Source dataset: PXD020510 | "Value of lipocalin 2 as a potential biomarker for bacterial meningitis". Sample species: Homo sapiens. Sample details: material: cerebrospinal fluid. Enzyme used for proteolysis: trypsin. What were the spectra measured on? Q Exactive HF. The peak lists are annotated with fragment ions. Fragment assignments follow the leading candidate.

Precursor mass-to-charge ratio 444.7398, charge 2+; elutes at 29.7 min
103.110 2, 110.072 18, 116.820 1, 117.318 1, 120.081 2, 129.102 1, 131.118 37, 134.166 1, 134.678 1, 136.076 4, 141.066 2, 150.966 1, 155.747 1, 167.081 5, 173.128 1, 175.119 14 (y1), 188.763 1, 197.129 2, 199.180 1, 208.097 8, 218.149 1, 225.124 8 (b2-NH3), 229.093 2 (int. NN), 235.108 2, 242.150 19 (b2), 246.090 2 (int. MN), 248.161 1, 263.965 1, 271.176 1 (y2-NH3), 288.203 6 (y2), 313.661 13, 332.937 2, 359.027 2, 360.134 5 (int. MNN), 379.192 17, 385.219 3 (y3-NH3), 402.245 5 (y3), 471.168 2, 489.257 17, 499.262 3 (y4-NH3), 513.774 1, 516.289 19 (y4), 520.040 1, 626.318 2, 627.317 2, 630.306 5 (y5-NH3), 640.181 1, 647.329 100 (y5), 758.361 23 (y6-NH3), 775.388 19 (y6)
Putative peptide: LQMNNLR (confident, 98%)
Modified residues: none
Theoretical neutral mass: 887.4647 Da
Share of listed intensity explained: 60%
Source protein: Probable non-functional immunoglobulin heavy variable 3-38 (IGHV3-38, A0A0C4DH36)
Location: 98-104
Organism: Homo sapiens
Measured neutral mass: 887.465 Da
Order not shown by the fragments: none